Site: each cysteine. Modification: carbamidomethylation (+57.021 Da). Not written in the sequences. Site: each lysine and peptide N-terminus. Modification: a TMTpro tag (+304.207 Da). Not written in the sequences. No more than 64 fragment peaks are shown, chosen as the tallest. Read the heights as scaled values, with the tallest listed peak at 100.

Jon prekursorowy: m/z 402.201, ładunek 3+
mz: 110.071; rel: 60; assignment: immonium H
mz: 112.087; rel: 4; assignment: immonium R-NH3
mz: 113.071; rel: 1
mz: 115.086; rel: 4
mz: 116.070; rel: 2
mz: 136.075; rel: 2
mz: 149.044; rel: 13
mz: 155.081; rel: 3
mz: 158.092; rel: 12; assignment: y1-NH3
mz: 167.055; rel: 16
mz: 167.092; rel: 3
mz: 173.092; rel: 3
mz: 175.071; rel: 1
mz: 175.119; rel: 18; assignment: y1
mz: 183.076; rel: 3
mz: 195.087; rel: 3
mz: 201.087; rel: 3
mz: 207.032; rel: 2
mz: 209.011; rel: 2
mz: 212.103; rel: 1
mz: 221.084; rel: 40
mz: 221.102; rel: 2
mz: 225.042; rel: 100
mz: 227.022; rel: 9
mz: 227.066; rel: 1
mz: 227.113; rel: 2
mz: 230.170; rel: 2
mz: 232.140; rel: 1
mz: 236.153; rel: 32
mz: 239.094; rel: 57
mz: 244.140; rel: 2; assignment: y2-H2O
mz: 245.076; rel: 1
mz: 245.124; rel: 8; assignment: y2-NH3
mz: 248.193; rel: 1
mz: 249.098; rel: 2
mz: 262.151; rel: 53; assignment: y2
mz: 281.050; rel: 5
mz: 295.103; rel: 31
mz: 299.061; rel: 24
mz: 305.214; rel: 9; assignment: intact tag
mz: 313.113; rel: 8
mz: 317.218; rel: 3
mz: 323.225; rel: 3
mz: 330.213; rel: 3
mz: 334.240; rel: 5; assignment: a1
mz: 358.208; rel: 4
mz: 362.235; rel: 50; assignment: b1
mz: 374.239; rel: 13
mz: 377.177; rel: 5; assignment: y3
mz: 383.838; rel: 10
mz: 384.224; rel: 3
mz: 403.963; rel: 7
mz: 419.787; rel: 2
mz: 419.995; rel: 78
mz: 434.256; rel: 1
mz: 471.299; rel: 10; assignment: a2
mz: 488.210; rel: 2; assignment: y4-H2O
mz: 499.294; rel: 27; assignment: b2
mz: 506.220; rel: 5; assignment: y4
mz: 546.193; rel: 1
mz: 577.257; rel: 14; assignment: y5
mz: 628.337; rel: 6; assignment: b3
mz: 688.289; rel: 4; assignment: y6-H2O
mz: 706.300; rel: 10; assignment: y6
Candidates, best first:
  GHEAEDSR, 99%
Elemental formula: C42[13C]7H78N14[15N]2O19
Share of listed intensity explained: 37%
From protein: Oxysterol-binding protein 1 (Osbp, Q3B7Z2)
Residues: 668-675
Species: Mus musculus
Neutral mass: 1203.581 Da
Residues the ladder does not order: none

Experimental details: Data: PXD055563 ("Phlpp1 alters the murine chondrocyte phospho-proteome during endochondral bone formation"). The sample was obtained from Mus musculus. Conditions of this sample: material: chondrocytes; extract: total protein (unenriched); fraction: 05. Digested with trypsin. Analysis was carried out on Orbitrap Fusion Lumos.